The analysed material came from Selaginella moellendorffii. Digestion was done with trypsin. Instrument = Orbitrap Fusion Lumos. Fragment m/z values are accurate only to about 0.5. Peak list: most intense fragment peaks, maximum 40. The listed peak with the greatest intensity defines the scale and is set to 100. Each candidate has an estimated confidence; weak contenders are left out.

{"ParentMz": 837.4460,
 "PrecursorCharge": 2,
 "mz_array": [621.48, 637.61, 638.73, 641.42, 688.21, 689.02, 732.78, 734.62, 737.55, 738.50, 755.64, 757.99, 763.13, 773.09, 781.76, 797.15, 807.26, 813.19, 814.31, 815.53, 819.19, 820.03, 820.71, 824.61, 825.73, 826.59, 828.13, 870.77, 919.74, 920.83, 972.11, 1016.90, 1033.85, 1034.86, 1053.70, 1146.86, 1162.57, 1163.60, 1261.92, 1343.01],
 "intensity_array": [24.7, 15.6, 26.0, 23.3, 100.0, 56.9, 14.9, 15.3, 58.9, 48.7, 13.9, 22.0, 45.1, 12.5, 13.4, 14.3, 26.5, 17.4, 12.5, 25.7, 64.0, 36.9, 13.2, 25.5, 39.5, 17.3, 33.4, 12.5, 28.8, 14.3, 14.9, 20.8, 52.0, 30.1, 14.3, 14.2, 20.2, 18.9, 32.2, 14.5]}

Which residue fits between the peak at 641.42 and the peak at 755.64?
The distance between the peaks is 114.22, which fits the residue mass of asparagine (N), 114.04.

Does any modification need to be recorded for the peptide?
Nope.

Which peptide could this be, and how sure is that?
- ADLLDINGQIFAAQGK, 99%

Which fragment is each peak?
621.48,y6
641.42,b6
688.21,y13 2+
734.62,y7
737.55,b7-H2O
755.64,b7
828.13,precursor-H2O 2+
919.74,y9
920.83,y9 iso1
1033.85,y10
1034.86,y10 iso1
1053.70,b10
1146.86,y11
1261.92,y12
1343.01,b13

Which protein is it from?
malate dehydrogenase (NADP(+)) (SELMODRAFT_175392, D8RY96), residues 198 to 213.